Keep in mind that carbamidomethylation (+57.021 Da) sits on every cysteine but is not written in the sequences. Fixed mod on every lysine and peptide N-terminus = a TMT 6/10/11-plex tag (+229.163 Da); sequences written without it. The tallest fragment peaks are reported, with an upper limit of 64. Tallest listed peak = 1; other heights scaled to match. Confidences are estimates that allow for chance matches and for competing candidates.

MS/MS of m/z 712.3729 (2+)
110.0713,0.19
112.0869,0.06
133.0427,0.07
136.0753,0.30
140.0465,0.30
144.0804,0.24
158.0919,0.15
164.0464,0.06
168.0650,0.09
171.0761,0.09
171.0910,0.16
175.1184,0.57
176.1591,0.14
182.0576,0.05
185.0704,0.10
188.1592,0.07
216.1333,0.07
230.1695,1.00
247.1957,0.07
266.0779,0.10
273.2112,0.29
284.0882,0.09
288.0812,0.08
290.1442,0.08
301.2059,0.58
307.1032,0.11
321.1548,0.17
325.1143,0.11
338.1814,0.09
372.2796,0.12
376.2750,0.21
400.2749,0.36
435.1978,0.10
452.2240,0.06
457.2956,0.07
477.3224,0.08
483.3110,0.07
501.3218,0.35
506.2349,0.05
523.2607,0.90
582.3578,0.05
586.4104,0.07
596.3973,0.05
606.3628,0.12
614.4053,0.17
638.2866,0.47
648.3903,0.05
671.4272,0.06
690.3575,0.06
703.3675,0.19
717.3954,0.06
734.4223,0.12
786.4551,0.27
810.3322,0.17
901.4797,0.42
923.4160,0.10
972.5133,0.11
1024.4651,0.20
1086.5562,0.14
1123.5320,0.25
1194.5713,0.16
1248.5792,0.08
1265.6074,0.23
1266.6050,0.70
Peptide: AVTIGDDANYR
ID confidence: very strong
Bonds covered: 10 of 10
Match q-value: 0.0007
Protein match: Uncharacterized protein (NEMVEDRAFT_v1g207295, A7S5X4)
Taxon: Nematostella vectensis
Precursor neutral mass: 1422.731 Da
Interpreted peaks:
- y1, 175.1184
- y2, 338.1814
- y3, 452.2240
- y4, 523.2607
- y5, 638.2866
- y7, 810.3322
- y8, 923.4160
- y9, 1024.4651
- y10, 1123.5320
- b1, 301.2059
- b2, 400.2749
- b3, 501.3218
- b4, 614.4053
- b5, 671.4272
- b6, 786.4551
- b7, 901.4797
- b8, 972.5133
- b9, 1086.5562
- y1-NH3, 158.0919
- y2-NH3, 321.1548
- y3-NH3, 435.1978
- y4-NH3, 506.2349
- b3-H2O, 483.3110
- b4-H2O, 596.3973
- a1, 273.2112
- a2, 372.2796
- a4, 586.4104
- precursor-H2O++, 703.3675
- GDD internal, 288.0812
- immonium R-NH3, 112.0869
- immonium Y, 136.0753
- tag ion, 230.1695

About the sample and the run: Sample organism: Nematostella vectensis. Recorded for this sample: material: decellularized mesoglea (extracellular matrix). Proteolysis: trypsin. Instrument used: Q Exactive.